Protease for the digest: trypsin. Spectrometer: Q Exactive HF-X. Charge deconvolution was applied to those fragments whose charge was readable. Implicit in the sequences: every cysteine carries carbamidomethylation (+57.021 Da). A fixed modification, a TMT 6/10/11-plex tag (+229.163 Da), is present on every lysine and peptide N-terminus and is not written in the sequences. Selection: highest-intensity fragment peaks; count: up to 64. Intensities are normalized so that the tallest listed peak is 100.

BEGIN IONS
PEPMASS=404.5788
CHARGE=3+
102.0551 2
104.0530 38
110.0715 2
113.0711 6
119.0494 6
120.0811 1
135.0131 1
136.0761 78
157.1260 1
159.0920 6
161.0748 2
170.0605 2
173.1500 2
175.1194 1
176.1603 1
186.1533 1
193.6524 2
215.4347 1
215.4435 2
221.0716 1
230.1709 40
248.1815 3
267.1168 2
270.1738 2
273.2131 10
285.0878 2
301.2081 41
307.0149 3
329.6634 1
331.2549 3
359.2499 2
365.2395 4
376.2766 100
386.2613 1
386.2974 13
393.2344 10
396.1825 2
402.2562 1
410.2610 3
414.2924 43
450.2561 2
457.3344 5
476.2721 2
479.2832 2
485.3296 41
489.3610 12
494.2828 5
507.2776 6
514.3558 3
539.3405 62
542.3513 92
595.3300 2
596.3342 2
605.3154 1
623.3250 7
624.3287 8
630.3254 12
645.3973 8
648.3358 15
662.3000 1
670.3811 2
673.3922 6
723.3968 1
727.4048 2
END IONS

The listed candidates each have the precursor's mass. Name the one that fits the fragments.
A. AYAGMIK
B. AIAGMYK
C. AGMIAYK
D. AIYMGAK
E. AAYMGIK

AIAGMYK, option B. Matched b and y ions by option: 3 for A, 10 for B, 5 for C, 3 for D and 3 for E.

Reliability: 98%
Assigned peaks:
m/z 104.05: immonium M
m/z 136.08: immonium Y
m/z 230.17: tag ion
m/z 270.17: y2^2+
m/z 273.21: a1
m/z 301.21: b1
m/z 359.25: y1-NH3
m/z 376.28: y1
m/z 386.30: a2
m/z 414.29: b2
m/z 457.33: a3
m/z 485.33: b3
m/z 514.36: a4
m/z 539.34: y2
m/z 542.35: b4
m/z 645.40: a5
m/z 670.38: y3
m/z 673.39: b5
m/z 727.40: y4